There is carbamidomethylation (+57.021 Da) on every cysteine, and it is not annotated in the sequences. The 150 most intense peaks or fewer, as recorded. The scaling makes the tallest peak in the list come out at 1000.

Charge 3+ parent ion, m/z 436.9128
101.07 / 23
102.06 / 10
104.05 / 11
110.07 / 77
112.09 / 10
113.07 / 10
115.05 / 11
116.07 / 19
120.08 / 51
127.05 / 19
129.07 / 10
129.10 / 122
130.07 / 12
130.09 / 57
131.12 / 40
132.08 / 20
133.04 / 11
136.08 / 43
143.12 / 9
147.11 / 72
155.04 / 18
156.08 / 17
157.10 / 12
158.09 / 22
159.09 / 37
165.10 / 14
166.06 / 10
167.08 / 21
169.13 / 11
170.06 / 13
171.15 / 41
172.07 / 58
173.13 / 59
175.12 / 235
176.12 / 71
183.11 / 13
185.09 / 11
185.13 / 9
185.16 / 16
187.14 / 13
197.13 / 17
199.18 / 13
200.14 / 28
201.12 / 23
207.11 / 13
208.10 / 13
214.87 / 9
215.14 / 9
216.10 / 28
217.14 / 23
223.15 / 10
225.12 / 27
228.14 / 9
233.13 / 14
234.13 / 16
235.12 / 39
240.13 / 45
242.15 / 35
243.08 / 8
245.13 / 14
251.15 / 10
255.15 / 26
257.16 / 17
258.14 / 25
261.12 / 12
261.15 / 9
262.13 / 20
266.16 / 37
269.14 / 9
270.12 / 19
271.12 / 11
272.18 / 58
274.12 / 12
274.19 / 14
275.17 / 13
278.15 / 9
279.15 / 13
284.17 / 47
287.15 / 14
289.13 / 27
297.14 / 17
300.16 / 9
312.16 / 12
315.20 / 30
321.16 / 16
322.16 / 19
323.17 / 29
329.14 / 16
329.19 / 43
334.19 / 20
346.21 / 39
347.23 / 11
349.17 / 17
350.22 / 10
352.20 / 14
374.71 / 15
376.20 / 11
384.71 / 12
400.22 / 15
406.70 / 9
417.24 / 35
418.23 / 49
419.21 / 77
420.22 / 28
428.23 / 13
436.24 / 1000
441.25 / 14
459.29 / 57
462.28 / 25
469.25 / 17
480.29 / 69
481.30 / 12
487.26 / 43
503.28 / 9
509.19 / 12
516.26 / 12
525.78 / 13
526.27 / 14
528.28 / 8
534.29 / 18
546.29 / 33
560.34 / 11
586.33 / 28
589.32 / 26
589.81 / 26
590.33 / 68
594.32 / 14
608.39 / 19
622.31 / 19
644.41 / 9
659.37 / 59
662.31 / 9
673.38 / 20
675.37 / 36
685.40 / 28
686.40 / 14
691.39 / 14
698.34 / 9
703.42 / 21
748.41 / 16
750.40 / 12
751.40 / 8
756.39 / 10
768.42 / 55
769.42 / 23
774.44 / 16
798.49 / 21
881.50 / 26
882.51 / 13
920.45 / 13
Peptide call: IQWICKPVHK [0.99]
Formula: C61H97N17O13S
Mass error: -0.5 ppm
Intensity explained: 19%
Order not shown by the fragments: I1-Q2, P7-V8
Annotated peaks:
m/z 101.07: immonium Q
m/z 110.07: immonium H
m/z 129.10: y1-H2O
m/z 130.09: y1-NH3
m/z 133.04: immonium C(cam)
m/z 147.11: y1
m/z 159.09: immonium W
m/z 225.12: b2-NH3
m/z 242.15: b2
m/z 266.16: y2-H2O
m/z 284.17: y2
m/z 376.20: y6-NH3++
m/z 384.71: y6++
m/z 406.70: b6-NH3++
m/z 428.23: b3
m/z 441.25: y7++
m/z 462.28: y4-H2O
m/z 480.29: y4
m/z 481.30: y4 iso1
m/z 525.78: y8-NH3++
m/z 534.29: y8++
m/z 589.81: y9-NH3++
m/z 608.39: y5
m/z 768.42: y6
m/z 769.42: y6 iso1
m/z 881.50: y7
Another precursor seems to contribute: NCPHIVVGTPGR (3+), giving y1 175.12, y3 329.19, y5 487.26, b4 509.19, y6 586.33, y7 685.40, y8 798.49

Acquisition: Taxon: Dreissena rostriformis bugensis. Sample conditions: material: digestive gland. The protease used was trypsin. MS used: Q Exactive HF-X.